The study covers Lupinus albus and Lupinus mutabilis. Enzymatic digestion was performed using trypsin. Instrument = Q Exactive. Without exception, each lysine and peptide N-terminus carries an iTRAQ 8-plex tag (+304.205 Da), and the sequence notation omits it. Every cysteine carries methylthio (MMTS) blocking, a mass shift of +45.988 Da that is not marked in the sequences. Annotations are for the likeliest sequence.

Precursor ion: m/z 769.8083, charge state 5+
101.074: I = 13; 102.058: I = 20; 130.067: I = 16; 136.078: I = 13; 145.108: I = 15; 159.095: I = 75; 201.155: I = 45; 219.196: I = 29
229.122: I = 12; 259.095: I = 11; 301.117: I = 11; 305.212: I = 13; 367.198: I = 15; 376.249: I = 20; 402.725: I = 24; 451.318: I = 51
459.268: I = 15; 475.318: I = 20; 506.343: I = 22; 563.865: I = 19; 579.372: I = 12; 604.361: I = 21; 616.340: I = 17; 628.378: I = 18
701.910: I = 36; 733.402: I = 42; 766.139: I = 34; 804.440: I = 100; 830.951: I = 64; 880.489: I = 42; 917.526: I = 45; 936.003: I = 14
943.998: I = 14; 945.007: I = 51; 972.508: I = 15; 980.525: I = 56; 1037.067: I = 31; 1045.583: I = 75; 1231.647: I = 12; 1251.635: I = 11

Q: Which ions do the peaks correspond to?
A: 451.318 = y(1); 579.372 = y(2); 506.343 = y(3)++; 628.378 = y(5)++; 701.910 = y(6)++; 830.951 = y(8)++; 880.489 = y(9)++; 945.007 = y(10)++; 980.525 = y(11)++; 1037.067 = y(12)++; 376.249 = b(1); 475.318 = b(2); 604.361 = b(3); 733.402 = b(4); 804.440 = b(5); 917.526 = b(6); 1045.583 = b(7); 936.003 = y(10)-H2O++; 159.095 = immonium W; 305.212 = intact tag

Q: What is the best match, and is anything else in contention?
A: AVEEAIQWLEGNQLAEVEEFEDKQK (prob. 0.90)

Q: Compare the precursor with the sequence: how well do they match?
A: The theoretical m/z is 769.8133, which gives an error of -6.4 ppm.

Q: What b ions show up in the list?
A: b1, b2, b3, b4, b5, b6 and b7.

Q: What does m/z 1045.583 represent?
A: m/z 1045.583 corresponds to b(7), i.e. the first 7 residues (AVEEAIQ), charge 1+.

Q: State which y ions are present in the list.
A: y1, y2, y3, y5, y6, y8, y9, y10, y11 and y12.